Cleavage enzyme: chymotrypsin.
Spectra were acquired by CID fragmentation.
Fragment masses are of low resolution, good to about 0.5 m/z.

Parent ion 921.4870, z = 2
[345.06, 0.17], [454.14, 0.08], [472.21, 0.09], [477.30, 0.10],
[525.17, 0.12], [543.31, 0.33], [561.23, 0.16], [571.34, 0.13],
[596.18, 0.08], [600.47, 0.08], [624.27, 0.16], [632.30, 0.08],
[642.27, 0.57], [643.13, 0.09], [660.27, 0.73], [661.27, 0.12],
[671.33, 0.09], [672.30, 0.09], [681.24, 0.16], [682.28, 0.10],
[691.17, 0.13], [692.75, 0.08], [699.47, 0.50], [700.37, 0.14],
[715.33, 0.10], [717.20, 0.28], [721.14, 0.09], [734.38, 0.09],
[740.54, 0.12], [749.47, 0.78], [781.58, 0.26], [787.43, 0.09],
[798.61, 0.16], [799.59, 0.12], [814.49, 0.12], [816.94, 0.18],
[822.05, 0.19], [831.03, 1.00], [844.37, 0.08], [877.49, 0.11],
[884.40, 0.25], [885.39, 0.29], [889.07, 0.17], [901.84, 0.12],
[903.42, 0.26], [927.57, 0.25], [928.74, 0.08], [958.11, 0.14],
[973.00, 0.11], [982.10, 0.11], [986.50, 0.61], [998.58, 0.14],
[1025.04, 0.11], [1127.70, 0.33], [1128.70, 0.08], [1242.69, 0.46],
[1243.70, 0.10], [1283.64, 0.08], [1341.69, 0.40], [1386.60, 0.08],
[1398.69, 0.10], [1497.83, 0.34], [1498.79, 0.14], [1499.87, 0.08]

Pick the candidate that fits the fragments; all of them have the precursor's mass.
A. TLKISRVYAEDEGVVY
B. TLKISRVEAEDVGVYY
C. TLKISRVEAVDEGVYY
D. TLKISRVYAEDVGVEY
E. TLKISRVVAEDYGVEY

(B)
Series b and y, matched ions: 9 for A, 20 for B, 16 for C, 9 for D and 8 for E.

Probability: 0.90
Lower-ranked matches: TLEISRVKAEDVGVYY, 0.05
Ion assignments, taking the likeliest candidate:
| m/z | ion |
|---|---|
| 345.06 | y2 |
| 715.33 | y6 |
| 844.37 | y7 |
| 1386.60 | y12 |
| 814.49 | y14^2 |
| 543.31 | b5 |
| 699.47 | b6 |
| 798.61 | b7 |
| 927.57 | b8 |
| 998.58 | b9 |
| 1127.70 | b10 |
| 1242.69 | b11 |
| 1341.69 | b12 |
| 1398.69 | b13 |
| 1497.83 | b14 |
| 749.47 | b14^2 |
| 831.03 | b15^2 |
| 781.58 | b7-17 |
| 671.33 | b12^2 or a6 |
| 700.37 | b6 isotope |
| 928.74 | b8 isotope |
| 1128.70 | b10 isotope |
| 1243.70 | b11 isotope |
| 1498.79 | b14 isotope |